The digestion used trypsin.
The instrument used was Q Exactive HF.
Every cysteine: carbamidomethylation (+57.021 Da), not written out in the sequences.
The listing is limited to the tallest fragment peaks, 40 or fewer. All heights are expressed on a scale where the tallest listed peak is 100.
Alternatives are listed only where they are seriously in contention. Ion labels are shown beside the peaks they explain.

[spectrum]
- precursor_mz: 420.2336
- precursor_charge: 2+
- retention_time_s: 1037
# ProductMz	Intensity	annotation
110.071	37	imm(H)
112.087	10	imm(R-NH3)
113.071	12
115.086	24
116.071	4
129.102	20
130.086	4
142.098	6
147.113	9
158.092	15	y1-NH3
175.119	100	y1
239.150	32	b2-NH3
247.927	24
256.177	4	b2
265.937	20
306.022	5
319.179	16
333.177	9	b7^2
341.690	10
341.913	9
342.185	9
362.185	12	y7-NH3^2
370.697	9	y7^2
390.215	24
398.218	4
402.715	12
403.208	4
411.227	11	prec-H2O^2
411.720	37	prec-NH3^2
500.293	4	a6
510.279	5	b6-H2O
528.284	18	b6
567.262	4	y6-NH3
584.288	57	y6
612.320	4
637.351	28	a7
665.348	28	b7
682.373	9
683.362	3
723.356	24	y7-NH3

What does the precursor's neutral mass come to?
M = (m/z − 1.00728) × 2 = 838.453 Da.

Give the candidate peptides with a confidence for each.
VRGGGTHR [good, 95%]

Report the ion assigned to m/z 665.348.
The ion observed at m/z 665.348 is b7. It represents the first 7 residues (VRGGGTH), charge 1+.

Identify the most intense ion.
m/z: 175.119 | Ion: y1 | Description: the last residue (R), charge 1+

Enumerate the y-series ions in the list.
y1, y6 and y7.

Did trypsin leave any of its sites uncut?
The enzyme failed to cut after R2, giving a count of 1.